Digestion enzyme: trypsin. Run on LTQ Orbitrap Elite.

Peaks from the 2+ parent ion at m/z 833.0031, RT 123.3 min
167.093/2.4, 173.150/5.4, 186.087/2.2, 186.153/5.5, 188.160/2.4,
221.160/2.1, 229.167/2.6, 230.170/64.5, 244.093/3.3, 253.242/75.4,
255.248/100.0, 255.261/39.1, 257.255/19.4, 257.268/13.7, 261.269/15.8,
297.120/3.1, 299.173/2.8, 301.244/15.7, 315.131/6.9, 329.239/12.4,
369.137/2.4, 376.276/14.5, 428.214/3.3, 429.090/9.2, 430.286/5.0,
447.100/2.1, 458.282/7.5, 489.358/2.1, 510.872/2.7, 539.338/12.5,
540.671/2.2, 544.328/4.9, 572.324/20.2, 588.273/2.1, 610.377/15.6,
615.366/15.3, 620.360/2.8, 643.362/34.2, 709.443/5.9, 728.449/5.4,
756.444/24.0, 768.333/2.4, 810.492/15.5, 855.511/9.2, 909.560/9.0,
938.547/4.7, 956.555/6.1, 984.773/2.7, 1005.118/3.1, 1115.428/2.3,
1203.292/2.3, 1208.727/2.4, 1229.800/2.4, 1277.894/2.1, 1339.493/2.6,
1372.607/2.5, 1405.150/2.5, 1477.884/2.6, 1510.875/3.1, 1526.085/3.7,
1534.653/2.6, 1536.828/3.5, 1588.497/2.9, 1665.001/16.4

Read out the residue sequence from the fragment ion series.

Precursor (2+) at m/z 833.0031: neutral mass 1663.992 Da.

y ladder (C-terminus first), start = water + proton (19.018):
y1 376.276: +357.258 = K(+229.16)
y2 539.338: +163.062 = Y
y3 610.377: +71.039 = A
y4 709.443: +99.066 = V
y5 810.492: +101.049 = T
y6 909.560: +99.068 = V
The last y ion falls 755.44 short of MH+, which corresponds to residues not identified by this step

The b ions, taken from the N-terminus, build up from a proton (1.007):
b1 329.239: +328.232 = V with the terminal +229.16
b2 458.282: +129.043 = E
b3 572.324: +114.042 = N
b4 643.362: +71.038 = A
b5 756.444: +113.082 = L/I
b6 855.511: +99.067 = V
b7 956.555: +101.044 = T

We match the spectrum to (+229.16)-VENAIVTVAYK(+229.16), calculated mass 1663.991 Da. The mass differences alone cannot distinguish L from I.

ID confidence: 99%
Fragment annotation:
ion	m/z
whole tag	230.170
b_4	643.362
b_5	756.444
b_3	572.324
precursor	1665.001
a_1	301.244
y_3	610.377
y_5	810.492
a_4	615.366
y_1	376.276
y_2	539.338
b_1	329.239
b_6	855.511
y_6	909.560
b_2	458.282
internal-ENA	315.131
b_7	956.555
y_4	709.443
a_5	728.449
a_2	430.286
a_3	544.328
b_7-H2O	938.547
internal-ENAI	428.214
internal-ENA-H2O	297.120
internal-NAI	299.173